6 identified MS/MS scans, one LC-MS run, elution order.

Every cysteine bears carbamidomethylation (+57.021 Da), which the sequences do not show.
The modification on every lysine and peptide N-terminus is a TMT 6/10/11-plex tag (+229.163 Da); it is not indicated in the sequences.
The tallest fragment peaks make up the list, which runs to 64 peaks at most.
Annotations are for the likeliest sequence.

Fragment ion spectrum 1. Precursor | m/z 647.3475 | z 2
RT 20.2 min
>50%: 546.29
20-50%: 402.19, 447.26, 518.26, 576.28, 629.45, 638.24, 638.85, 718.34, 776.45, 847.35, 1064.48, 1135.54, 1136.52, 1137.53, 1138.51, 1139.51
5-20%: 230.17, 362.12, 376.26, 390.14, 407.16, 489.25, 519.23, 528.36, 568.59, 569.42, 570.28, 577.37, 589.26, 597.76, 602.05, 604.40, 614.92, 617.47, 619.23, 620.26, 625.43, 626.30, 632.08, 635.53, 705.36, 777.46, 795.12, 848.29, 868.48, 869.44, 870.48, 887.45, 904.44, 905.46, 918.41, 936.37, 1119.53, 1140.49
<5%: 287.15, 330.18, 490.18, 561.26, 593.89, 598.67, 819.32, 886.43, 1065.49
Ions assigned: y1 (376.26), y2 (447.26), y3 (576.28), y4 (705.36), y5 (776.45), y6 (904.44), b1 (390.14), b2 (518.26), b3 (589.26), b4 (718.34), b5 (847.35), b6 (918.41), y6-H2O (886.43), y6-NH3 (887.45), a1 (362.12), a3 (561.26), a5 (819.32), parent-H2O²⁺ (638.24), b2+i (519.23), y3+i (577.37), y5+i (777.46), b5+i (848.29), y6+i (905.46)
Possible peptides:
1. CQAEEAK	high
Mods: only the fixed ones; Elemental formula: C48[13C]8H94N12[15N]2O18S; Calculated monoisotopic mass: 1292.6800 Da; Share of listed intensity explained: 34%; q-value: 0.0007; Order taken from the database: none

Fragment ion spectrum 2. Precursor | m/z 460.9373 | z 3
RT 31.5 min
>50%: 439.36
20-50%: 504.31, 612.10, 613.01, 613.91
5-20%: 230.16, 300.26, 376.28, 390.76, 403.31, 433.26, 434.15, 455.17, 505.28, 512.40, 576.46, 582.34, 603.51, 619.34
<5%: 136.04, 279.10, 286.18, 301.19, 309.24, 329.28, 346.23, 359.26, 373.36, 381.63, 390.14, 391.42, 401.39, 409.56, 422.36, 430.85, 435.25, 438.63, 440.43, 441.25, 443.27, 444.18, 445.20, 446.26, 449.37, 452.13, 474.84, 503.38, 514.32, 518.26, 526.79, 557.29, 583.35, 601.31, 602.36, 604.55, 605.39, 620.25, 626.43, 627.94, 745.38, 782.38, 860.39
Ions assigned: y1 (376.28), y2 (433.26), y3 (504.31), y4 (619.34), y5 (782.38), y7²⁺ (526.79), b1 (329.28), b2 (443.27), b3²⁺ (300.26), b5²⁺ (439.36), b6²⁺ (474.84), b7²⁺ (503.38), y4-H2O (601.31), b3-NH3 (582.34), b5-NH3 (860.39), y2+i (434.15), b2+i (444.18), y3+i (505.28), b3-NH3+i (583.35), y4-H2O+i (602.36), y4+i (620.25)
Possible peptides:
1. VNRYDAGK	high
Mods: only the fixed ones; Elemental formula: C55[13C]8H103N15[15N]2O17; Calculated monoisotopic mass: 1379.7927 Da; Share of listed intensity explained: 51%; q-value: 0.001; Order taken from the database: none

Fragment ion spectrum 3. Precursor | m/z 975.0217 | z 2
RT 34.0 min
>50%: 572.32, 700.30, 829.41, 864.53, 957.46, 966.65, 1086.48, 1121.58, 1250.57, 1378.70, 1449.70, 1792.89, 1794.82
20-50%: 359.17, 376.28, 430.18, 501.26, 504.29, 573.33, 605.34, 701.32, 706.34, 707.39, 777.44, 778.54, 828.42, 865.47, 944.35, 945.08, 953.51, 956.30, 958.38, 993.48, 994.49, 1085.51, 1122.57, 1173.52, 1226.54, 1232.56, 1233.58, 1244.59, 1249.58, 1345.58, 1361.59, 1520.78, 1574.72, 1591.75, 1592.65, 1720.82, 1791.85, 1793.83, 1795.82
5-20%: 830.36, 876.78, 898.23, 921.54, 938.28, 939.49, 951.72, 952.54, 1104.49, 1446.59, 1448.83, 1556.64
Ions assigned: y1 (376.28), y2 (504.29), y3 (605.34), y4 (706.34), y5 (777.44), y6 (864.53), y7 (993.48), y8 (1121.58), y9 (1249.58), y11 (1448.83), b1 (359.17), b2 (430.18), b3 (501.26), b4 (572.32), b5 (700.30), b6 (828.42), b8 (1085.51), y8-NH3 (1104.49), b7-NH3 (939.49), b10-NH3 (1226.54), b13-NH3 (1556.64), b4+i (573.33), y4+i (707.39), y5+i (778.54), y6+i (865.47), y7+i (994.49), y8+i (1122.57)
Possible peptides:
1. EAAAQQQESATTQK	high
Mods: only the fixed ones; Elemental formula: C75[13C]8H139N21[15N]2O30; Calculated monoisotopic mass: 1948.0267 Da; Share of listed intensity explained: 40%; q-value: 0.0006; Order taken from the database: none

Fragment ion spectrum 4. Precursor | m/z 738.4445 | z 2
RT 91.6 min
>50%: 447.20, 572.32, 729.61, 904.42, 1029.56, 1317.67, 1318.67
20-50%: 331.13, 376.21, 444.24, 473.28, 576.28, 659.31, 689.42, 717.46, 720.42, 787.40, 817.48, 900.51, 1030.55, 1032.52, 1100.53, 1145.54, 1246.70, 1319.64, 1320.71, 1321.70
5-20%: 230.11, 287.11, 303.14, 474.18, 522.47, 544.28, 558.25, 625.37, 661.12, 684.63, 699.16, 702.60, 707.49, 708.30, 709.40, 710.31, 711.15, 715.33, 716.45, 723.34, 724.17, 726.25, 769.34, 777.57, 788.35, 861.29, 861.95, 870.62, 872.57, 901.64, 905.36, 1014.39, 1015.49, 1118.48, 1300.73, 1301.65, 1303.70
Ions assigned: y1 (376.21), y2 (447.20), y3 (576.28), y4 (689.42), y5 (817.48), y6 (904.42), y7 (1032.52), y8 (1145.54), b1 (331.13), b2 (444.24), b3 (572.32), b4 (659.31), b5 (787.40), b6 (900.51), b7 (1029.56), b8 (1100.53), y3-H2O (558.25), y7-H2O (1014.39), y7-NH3 (1015.49), b5-H2O (769.34), a1 (303.14), a3 (544.28), a6 (872.57), parent-H2O²⁺ (729.61), b5+i (788.35), b6+i (901.64), y6+i (905.36), b7+i (1030.55)
Possible peptides:
1. TLQSQLEAK	high
Mods: only the fixed ones; Elemental formula: C59[13C]8H116N14[15N]2O20; Calculated monoisotopic mass: 1474.8761 Da; Share of listed intensity explained: 59%; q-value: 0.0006; Order taken from the database: none

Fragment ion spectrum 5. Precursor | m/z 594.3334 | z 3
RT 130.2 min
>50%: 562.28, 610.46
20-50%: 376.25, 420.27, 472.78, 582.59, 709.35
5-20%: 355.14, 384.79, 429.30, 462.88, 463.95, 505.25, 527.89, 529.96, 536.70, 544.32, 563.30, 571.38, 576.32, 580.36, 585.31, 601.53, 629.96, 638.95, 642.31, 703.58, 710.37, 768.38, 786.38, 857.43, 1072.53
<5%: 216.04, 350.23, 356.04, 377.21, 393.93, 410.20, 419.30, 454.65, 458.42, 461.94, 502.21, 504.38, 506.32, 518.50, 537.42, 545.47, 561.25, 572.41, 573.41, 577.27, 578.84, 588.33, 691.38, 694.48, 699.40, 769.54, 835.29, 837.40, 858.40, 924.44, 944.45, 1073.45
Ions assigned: y1 (376.25), y2 (505.25), y3 (562.28), y4 (709.35), y4²⁺ (355.14), y5 (837.40), y6 (924.44), y6²⁺ (462.88), b3 (571.38), b4 (642.31), b5 (699.40), b6 (786.38), b7 (857.43), b7²⁺ (429.30), b8 (944.45), b8²⁺ (472.78), b9 (1072.53), b9²⁺ (536.70), b10²⁺ (610.46), b11²⁺ (638.95), b12²⁺ (703.58), y3-H2O (544.32), y4-H2O (691.38), b6-H2O (768.38), b7-H2O²⁺ (420.27), b8-H2O²⁺ (463.95), b9-H2O²⁺ (527.89), b10-H2O²⁺ (601.53), y1+i (377.21), y2+i (506.32), y3-H2O+i (545.47), y3+i (563.30), b3+i (572.41), y4+i (710.37), b6-H2O+i (769.54), b7+i (858.40), b9+i (1073.45)
Possible peptides:
1. DIIAGSASQFGEK	high
Mods: only the fixed ones; Elemental formula: C73[13C]8H131N17[15N]2O25; Calculated monoisotopic mass: 1779.9773 Da; Share of listed intensity explained: 79%; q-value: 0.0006; Order taken from the database: D1-I3

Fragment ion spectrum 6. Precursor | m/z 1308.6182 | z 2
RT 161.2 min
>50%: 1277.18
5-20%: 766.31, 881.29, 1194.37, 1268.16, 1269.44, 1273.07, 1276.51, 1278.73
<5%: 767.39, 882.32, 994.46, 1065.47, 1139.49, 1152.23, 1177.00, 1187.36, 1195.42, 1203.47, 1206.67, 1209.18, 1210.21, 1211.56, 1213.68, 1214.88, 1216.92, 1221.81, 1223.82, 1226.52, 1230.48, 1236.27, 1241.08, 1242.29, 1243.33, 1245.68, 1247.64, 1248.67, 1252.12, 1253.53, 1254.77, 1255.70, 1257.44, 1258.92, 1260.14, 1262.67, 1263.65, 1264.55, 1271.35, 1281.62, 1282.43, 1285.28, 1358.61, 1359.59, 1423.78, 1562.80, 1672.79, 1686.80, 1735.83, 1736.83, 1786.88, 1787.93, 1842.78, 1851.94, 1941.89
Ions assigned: y11 (1206.67), y16 (1735.83), b4 (766.31), b5 (881.29), b6 (994.46), b7 (1065.47), b8 (1194.37), b9 (1281.62), b9-H2O (1263.65), a9 (1253.53), b4+i (767.39), b5+i (882.32), b8+i (1195.42)
Possible peptides:
1. EEYDDLAESEQFGVVM(+15.99)GTVPR	fairly high
Mods: oxidation on M16; Elemental formula: C110[13C]4H175N26[15N]O41S; Calculated monoisotopic mass: 2615.2264 Da; Share of listed intensity explained: 15%; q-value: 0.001; Order taken from the database: E1-D4, Q11-R21

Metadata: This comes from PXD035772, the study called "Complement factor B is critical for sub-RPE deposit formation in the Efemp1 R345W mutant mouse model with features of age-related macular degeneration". The sample originates from Mus musculus. Protease: trypsin. The instrument was Orbitrap Fusion Lumos, and the fragmentation method was CID. MS2 resolution: low (0.5 m/z tolerance).